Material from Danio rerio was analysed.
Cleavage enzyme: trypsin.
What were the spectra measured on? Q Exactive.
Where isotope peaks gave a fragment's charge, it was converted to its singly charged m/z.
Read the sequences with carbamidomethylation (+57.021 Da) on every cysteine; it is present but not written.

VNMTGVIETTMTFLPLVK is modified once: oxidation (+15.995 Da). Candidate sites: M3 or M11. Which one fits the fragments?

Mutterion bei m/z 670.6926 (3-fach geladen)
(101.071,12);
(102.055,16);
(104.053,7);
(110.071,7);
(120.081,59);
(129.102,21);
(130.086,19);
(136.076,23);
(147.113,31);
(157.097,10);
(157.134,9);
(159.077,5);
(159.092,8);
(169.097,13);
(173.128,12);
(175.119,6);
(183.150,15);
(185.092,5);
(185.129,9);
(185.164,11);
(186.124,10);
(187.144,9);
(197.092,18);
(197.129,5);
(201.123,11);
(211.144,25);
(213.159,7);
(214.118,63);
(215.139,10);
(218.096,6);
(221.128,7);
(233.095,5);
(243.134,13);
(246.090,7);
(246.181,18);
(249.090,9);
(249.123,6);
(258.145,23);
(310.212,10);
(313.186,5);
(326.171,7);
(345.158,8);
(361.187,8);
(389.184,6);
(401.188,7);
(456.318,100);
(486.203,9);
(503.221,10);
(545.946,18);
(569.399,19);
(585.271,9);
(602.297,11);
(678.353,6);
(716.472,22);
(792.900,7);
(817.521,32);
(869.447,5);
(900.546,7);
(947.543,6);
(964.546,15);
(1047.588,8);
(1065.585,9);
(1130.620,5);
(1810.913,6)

With the modification on M11 there is a fit to b(5)+ at 503.221, b(6)+ at 602.297 and y(8)+ at 964.546; with it on M3 there is not. The modification sits at M11, so the peptide is VNMTGVIETTM(ox)TFLPLVK.

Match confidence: very strong
Peak identities: 147.11 [y(1)+] | 246.18 [y(2)+] | 456.32 [y(4)+] | 569.40 [y(5)+] | 716.47 [y(6)+] | 817.52 [y(7)+] | 964.55 [y(8)+] | 1065.59 [y(9)+] | 214.12 [b(2)+] | 345.16 [b(3)+] | 503.22 [b(5)+] | 602.30 [b(6)+] | 129.10 [y(1)-H2O+] | 130.09 [y(1)-NH3+] | 947.54 [y(8)-NH3+] | 1047.59 [y(9)-H2O+] | 197.09 [b(2)-NH3+] | 486.20 [b(5)-NH3+] | 585.27 [b(6)-NH3+] | 186.12 [a(2)+] | 157.10 [int(GV)] | 159.08 [int(TG)] | 183.15 [int(LP-CO)] | 185.16 [int(VI-CO)] | 211.14 [int(LP)] | 213.16 [int(VI)] | 215.14 [int(IE-CO)] | 218.10 [int(NM-CO)] | 221.13 [int(TF-CO)] | 233.10 [int(MT)] | 243.13 [int(IE)] | 246.09 [int(NM)] | 249.09 [int(TM(ox))] | 249.12 [int(TF)] | 258.15 [int(TGV)] | 310.21 [int(PLV)] | 389.18 [int(MTGV)] | 102.06 [immonium E] | 104.05 [immonium M] | 120.08 [immonium F]